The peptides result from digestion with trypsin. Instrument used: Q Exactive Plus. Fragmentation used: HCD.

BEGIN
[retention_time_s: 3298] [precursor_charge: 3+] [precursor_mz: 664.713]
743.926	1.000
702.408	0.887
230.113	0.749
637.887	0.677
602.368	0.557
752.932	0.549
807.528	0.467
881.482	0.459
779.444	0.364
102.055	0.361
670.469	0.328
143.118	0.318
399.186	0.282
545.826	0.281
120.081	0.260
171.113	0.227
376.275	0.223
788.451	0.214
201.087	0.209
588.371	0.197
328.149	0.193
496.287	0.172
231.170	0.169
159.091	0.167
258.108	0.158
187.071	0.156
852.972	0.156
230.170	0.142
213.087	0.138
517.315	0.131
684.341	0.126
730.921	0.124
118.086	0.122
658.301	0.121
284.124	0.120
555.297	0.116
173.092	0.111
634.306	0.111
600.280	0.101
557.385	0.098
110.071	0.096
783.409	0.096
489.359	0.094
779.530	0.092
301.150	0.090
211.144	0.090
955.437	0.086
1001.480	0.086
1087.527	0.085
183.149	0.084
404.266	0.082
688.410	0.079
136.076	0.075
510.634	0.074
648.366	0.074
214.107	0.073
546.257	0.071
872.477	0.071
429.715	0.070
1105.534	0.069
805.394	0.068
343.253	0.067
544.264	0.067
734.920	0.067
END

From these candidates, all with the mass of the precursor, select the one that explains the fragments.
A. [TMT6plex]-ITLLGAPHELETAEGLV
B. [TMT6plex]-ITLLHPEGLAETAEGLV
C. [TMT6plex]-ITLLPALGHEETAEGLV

B. Matched b and y ions by option: 11 for A, 16 for B and 11 for C.

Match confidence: confident, 99%
Ions assigned: 102.06 (imm E), 110.07 (imm H), 118.09 (y1), 143.12 (int. GL-CO), 171.11 (int. GL), 173.09 (int. TA), 187.07 (int. EG), 201.09 (int. AE), 230.17 (whole tag), 231.17 (y2), 258.11 (int. AEG), 284.12 (int. PEG), 343.25 (b1), 404.27 (b5++), 517.32 (b7++), 545.83 (b8++), 557.39 (b3), 602.37 (b9++), 637.89 (b10++), 670.47 (b4), 702.41 (b11++), 743.93 (b12-H2O++), 752.93 (b12++), 779.44 (b13-H2O++), 779.53 (a5), 788.45 (b13++), 807.53 (b5), 852.97 (b14++), 872.48 (b15-H2O++), 881.48 (b15++)